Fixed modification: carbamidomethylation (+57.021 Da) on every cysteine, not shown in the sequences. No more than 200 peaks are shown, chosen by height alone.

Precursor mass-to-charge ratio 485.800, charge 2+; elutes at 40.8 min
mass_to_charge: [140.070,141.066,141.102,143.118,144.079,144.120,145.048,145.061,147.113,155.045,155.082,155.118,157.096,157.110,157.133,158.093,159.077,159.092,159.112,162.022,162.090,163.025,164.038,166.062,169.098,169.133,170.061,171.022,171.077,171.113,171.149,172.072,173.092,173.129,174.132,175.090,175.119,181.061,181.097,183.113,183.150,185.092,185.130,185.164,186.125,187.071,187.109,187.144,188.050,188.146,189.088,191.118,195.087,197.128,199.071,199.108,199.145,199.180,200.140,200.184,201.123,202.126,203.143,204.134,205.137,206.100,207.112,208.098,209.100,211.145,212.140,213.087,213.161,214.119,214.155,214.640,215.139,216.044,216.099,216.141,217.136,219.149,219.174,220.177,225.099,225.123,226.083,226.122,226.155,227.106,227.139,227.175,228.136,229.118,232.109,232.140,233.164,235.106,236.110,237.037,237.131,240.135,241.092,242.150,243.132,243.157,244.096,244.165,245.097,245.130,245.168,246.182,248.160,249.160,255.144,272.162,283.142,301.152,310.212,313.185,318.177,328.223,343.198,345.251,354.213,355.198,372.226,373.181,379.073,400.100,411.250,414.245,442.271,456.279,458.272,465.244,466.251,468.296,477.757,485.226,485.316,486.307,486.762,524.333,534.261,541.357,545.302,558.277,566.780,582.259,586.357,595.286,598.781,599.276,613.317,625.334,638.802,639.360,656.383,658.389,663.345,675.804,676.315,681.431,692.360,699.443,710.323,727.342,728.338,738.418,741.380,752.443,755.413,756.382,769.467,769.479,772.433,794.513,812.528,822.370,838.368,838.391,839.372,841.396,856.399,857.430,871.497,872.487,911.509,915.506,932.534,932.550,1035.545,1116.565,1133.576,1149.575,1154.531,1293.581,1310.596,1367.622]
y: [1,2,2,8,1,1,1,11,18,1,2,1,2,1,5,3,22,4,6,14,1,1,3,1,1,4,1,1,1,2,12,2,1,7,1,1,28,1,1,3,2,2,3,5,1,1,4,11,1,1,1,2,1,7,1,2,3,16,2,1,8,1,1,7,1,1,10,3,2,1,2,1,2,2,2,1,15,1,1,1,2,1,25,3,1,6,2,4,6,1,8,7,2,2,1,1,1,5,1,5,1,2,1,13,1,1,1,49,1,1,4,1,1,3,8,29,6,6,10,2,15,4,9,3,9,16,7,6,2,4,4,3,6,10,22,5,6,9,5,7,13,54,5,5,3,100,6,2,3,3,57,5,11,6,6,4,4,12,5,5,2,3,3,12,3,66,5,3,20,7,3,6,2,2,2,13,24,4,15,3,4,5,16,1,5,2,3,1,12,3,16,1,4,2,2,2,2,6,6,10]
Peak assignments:
y1: 147.113
y2: 244.165
y3: 372.226
y4++: 243.157
y5: 586.357
y6: 699.443
y7: 812.528
b2: 159.077
b3: 272.162
y2-H2O: 226.155
y2-NH3: 227.139
y3-H2O: 354.213
y3-NH3: 355.198
y6-H2O: 681.431
y7-H2O: 794.513
b2-H2O: 141.066
internal-ILT-H2O: 310.212
internal-ILT: 328.223
internal-TIQ: 343.198
y2 M+1: 245.168
Ranked matches: {"SAILTIQPK": "99%"}
Modified residues: none | Elemental formula: C44H79N11O13 | Explained intensity: 27% | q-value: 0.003 | From protein: Complement C5 (C5, P01031) | Protein's organism: Homo sapiens | Termini: one end was not made by the enzyme | Order not shown by the fragments: S1-A2

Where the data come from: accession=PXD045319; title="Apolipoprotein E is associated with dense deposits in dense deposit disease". The analysed material came from Homo sapiens. Experimental condition: material: laser-microdissected glomeruli (FFPE kidney biopsy); clinical group: dense deposit disease. enzyme=trypsin.